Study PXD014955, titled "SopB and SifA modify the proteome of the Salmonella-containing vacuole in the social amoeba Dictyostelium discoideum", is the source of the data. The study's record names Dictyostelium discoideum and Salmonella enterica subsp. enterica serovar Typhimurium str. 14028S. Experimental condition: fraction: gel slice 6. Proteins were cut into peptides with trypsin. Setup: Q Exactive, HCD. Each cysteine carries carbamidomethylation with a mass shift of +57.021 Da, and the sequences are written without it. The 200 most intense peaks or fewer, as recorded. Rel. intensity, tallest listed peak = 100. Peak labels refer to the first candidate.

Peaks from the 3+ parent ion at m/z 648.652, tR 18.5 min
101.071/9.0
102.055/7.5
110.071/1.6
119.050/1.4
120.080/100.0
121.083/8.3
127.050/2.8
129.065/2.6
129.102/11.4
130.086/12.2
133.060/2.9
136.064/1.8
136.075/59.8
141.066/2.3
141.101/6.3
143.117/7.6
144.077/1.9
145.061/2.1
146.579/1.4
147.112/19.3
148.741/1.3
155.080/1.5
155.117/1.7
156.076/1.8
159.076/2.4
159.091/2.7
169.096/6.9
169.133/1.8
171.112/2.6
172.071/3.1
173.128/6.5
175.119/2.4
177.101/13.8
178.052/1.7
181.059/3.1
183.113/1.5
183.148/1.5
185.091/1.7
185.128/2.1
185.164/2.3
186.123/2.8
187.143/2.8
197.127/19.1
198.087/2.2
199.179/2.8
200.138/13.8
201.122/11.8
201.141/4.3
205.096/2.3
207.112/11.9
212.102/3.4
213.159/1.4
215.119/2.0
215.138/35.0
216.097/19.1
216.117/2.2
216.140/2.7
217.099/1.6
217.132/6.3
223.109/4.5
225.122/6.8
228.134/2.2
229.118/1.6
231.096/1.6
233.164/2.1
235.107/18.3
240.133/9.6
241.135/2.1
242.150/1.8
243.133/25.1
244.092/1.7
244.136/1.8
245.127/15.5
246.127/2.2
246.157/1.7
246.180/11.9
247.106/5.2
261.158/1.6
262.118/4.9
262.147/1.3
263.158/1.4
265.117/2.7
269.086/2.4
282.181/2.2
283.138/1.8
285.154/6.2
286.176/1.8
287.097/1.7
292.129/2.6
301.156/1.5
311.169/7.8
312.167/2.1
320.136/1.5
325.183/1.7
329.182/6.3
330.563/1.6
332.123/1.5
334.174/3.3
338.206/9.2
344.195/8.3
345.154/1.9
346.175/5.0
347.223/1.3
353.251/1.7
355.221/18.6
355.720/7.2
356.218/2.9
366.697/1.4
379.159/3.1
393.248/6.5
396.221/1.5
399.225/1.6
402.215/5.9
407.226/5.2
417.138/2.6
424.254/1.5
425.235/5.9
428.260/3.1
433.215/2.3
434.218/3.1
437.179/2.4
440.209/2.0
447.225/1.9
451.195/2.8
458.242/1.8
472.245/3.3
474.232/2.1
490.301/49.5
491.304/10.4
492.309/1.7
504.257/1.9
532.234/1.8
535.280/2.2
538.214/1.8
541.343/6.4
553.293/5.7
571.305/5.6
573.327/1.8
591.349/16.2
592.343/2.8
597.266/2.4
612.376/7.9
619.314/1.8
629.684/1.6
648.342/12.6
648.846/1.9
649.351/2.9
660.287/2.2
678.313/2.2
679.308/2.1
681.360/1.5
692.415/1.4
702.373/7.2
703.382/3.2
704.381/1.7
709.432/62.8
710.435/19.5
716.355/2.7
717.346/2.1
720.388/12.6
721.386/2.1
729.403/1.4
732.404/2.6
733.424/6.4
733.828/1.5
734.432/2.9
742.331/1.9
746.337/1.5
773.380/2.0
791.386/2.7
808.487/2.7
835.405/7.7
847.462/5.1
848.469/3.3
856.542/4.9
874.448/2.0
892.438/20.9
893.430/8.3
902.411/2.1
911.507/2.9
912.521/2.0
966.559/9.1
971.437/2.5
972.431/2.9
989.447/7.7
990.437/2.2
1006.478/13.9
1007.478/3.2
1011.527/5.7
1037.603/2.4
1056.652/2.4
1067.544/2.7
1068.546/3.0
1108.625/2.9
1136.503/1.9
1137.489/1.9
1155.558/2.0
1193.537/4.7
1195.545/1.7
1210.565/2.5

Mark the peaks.
101.071 Imm-Q, 102.055 a1, 120.080 Imm-F, 121.083 Imm-F+i, 129.102 y1-H2O, 130.086 y1-NH3, 136.075 Imm-Y, 144.077 internal-NG-CO, 147.112 y1, 172.071 internal-NG, 173.128 internal-LS-CO, 177.101 internal-GF-CO, 183.113 internal-LS-H2O, 197.127 y3^2, 198.087 internal-SQ-H2O, 201.122 internal-LS, 205.096 internal-GF, 215.138 a2, 216.097 internal-SQ, 216.140 a2+i, 217.099 internal-SQ+i, 217.132 internal-PF-CO, 225.122 b2-H2O, 231.096 internal-ET, 243.133 b2, 244.136 b2+i, 245.127 internal-PF, 246.180 y2, 262.118 internal-FN, 287.097 internal-NGD, 292.129 internal-QY, 311.169 internal-LSQ-H2O, 329.182 internal-LSQ, 338.206 b3-H2O, 344.195 internal-PFV, 346.175 internal-TPF, 379.159 internal-SQY, 393.248 y3, 425.235 b4-H2O, 490.301 y4, 491.304 y4+i, 492.309 y4+2i, 553.293 b5-H2O, 571.305 b5, 591.349 y5, 678.313 y12-H2O^2, 702.373 y6-H2O, 703.382 y6-H2O+i, 704.381 y6-H2O+2i, 716.355 b6-H2O, 717.346 b6-NH3, 720.388 y6, 721.386 y6+i, 773.380 b7-H2O, 791.386 b7, 892.438 y8, 989.447 y9-NH3, 1006.478 y9, 1007.478 y9+i, 1193.537 y11-NH3, 1210.565 y11

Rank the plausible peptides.
ELLSQYGFNGDETPFVK
Confidence: near certain, 99%

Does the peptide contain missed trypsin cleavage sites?
None present.